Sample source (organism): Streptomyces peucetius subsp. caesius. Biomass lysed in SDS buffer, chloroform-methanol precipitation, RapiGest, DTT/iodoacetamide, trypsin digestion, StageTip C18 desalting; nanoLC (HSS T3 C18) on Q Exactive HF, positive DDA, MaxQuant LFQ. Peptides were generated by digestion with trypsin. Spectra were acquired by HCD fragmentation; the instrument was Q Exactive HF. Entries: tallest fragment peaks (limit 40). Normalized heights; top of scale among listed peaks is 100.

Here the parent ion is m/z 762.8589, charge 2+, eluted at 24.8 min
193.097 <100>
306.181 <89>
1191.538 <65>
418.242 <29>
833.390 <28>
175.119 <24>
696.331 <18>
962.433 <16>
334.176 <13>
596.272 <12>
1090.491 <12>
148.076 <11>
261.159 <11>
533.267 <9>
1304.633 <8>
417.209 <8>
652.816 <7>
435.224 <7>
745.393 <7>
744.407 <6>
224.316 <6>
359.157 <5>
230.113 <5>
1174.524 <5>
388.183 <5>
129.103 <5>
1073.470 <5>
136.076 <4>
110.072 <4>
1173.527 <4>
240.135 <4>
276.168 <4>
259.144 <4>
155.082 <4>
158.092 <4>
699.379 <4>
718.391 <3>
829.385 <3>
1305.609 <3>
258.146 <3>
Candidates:
  (cam)-YITQEHYDAATR, probability 75%
Neutral mass: 1523.703 Da
Fragment assignments: 193.097 -> a1, 306.181 -> a2, 1191.538 -> y10, 418.242 -> y4, 833.390 -> y7, 175.119 -> y1, 696.331 -> y6, 962.433 -> y8, 334.176 -> b2, 596.272 -> y10^2+, 1090.491 -> y9, 533.267 -> y5, 1304.633 -> y11, 417.209 -> b3-H2O, 652.816 -> y11^2+, 435.224 -> b3, 359.157 -> internal TQE, 230.113 -> internal TQ, 1174.524 -> y10-NH3, 1073.470 -> y9-NH3, 136.076 -> Y immonium, 110.072 -> H immonium, 1173.527 -> y10-H2O, 276.168 -> y2, 158.092 -> y1-NH3, 829.385 -> b6